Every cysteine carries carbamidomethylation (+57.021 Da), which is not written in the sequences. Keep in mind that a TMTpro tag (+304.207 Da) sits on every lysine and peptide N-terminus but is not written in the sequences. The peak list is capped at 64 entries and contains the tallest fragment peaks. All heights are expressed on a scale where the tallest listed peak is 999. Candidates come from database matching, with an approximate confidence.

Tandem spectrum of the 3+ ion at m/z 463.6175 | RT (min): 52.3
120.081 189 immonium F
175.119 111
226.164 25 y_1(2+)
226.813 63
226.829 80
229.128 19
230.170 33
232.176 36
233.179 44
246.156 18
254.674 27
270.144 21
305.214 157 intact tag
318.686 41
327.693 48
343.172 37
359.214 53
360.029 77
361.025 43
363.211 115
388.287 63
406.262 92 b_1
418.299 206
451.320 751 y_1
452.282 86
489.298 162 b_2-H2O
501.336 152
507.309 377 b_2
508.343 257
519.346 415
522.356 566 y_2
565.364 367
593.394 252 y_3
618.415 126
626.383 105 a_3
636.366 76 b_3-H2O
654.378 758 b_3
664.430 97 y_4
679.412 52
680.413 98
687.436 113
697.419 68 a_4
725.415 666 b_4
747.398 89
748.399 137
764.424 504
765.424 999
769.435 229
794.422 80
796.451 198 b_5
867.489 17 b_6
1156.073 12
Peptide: TTFAAAAK
Confidence: 0.99
Modified residues: only the fixed ones | Precursor mass error: -1.0 ppm | Share of listed intensity explained: 48% | Bond coverage: 7 of 7

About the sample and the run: Digested with trypsin. Source instrument: Orbitrap Fusion Lumos.